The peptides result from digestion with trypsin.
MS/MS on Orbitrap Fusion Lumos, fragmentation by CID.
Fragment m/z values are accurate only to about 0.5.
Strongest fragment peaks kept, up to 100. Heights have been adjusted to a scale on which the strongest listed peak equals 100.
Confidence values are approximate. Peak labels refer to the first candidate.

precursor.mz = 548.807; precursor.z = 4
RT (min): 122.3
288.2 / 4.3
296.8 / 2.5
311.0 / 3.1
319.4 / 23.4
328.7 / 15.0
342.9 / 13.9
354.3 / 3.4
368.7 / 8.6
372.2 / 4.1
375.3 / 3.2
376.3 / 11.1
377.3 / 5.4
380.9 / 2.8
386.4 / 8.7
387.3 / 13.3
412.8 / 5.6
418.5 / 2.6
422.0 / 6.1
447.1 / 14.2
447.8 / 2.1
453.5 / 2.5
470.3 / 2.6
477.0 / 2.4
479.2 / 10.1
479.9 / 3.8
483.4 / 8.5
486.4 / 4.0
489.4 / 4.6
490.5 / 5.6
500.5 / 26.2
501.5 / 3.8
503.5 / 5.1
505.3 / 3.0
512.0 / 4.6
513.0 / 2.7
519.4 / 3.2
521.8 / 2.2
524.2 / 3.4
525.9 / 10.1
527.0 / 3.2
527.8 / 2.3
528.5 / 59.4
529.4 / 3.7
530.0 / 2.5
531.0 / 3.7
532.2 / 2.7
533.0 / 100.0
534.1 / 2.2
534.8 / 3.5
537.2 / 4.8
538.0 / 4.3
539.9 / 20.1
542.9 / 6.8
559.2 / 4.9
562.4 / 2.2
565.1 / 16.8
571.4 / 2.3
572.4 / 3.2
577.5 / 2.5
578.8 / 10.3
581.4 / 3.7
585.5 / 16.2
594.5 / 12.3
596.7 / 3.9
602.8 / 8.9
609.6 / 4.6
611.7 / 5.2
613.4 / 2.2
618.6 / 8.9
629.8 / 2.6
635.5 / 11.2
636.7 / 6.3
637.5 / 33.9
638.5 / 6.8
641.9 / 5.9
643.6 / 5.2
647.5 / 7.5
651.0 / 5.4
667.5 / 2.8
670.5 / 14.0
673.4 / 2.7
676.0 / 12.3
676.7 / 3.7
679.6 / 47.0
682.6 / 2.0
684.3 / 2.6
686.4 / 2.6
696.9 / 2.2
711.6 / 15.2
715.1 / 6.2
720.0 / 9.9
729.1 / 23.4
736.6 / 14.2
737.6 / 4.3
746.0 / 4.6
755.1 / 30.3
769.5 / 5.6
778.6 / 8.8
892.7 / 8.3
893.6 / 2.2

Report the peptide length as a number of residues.
Residue count: 18.

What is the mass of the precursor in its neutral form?
A neutral mass of 2191.199 Da follows from (m/z − 1.00728) × 4.

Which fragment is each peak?
387.3 is y3, 500.5 is y4, 637.5 is y5, 319.4 is y5++, 736.6 is y6, 892.7 is y8, 447.1 is y8++, 618.6 is y11++, 676.0 is y12++, 711.6 is y13++, 755.1 is y14++, 490.5 is b2, 342.9 is b4++, 386.4 is b5++, 479.2 is b7++, 594.5 is b9++, 679.6 is b11++, 729.1 is b12++, 778.6 is b13++, 483.4 is y4-NH3, 585.5 is b9-H2O++, 670.5 is b11-H2O++, 720.0 is b12-H2O++, 501.5 is y4 isotope, 638.5 is y5 isotope, 737.6 is y6 isotope, 893.6 is y8 isotope

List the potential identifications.
1. [+229.1629]-M[+15.9949]LGHSADETIGVVHLVLR: almost certain, 99%

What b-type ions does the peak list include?
b2, b4, b5, b7, b9, b11, b12 and b13.

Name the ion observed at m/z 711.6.
The peak at m/z 711.6 is assigned to y13++, which represents the last 13 residues (ADETIGVVHLVLR), charge 2+.

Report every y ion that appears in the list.
y3, y4, y5, y6, y8, y11, y12, y13 and y14.